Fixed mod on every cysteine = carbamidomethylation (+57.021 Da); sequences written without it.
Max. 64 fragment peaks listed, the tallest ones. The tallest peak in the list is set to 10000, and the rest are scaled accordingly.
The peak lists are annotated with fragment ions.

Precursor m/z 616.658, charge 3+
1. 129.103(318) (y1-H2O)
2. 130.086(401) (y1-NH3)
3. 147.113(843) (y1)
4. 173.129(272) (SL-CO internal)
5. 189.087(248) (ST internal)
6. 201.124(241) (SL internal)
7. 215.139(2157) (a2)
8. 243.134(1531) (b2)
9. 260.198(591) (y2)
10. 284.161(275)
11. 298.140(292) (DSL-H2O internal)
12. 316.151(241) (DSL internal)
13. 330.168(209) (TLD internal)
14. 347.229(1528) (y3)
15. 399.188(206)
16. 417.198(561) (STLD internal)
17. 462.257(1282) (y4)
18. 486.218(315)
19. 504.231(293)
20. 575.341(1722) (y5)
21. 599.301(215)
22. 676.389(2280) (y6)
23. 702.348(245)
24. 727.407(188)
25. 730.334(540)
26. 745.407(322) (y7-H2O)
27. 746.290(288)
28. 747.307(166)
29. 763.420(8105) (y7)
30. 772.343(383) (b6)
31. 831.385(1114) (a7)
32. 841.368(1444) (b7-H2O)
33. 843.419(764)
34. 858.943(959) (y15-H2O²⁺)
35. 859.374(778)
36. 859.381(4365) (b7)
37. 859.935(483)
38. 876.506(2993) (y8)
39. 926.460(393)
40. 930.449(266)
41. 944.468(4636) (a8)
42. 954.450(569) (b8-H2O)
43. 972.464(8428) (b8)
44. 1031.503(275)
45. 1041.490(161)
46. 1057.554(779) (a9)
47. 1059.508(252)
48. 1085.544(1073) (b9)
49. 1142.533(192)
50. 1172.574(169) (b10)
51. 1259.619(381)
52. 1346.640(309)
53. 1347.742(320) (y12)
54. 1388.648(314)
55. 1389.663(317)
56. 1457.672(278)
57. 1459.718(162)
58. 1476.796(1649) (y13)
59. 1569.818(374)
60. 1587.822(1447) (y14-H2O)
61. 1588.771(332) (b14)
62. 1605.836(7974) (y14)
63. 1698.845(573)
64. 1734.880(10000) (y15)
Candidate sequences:
#1 IEEERDSLLSTLDSIK (prob. 99%)
PTMs: none
Calculated mass: 1846.9524 Da
Bond coverage: 14 of 15
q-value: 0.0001
Stretches of unproven order: R5-D6

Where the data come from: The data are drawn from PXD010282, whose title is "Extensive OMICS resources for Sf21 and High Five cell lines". Species listed for the study: Spodoptera frugiperda and Trichoplusia ni. Sample conditions: strain: High Five; material: cells; extract: tryptic peptides, high pH reversed-phase prefractionated; method: MaxQuant Andromeda peak list, HCD FTMS. Protein cleavage by trypsin. Fragment m/z values are singly charged equivalents where a charge could be assigned, and as recorded otherwise.